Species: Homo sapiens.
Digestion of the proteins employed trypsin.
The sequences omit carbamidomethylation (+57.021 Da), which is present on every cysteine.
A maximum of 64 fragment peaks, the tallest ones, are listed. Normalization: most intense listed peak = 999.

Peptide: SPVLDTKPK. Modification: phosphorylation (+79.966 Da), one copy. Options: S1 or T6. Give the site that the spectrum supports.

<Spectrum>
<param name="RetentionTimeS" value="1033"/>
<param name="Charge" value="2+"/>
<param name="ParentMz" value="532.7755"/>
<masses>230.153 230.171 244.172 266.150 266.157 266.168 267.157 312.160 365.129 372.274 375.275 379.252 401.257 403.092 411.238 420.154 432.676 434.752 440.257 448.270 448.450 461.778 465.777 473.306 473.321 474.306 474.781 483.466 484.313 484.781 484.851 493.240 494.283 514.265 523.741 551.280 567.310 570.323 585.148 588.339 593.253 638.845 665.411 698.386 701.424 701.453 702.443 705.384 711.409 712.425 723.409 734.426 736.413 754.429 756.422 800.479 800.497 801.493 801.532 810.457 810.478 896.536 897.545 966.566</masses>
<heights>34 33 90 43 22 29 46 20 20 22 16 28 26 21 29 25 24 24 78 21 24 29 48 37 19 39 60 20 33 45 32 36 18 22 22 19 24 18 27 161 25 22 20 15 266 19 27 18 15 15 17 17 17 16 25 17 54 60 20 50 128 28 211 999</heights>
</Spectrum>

y5 at 588.339, y6 at 701.424 and y8 at 897.545: consistent with S1, not with T6. Result: site S1, S(ph)PVLDTKPK.

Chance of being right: 0.99
Identified fragments: y6 at 701.424, y8 at 897.545, y5 at 588.339, y7 at 800.497, b3-H3PO4 at 266.150, y4 at 473.306, y5-H2O at 570.323, b7-H3PO4 at 723.409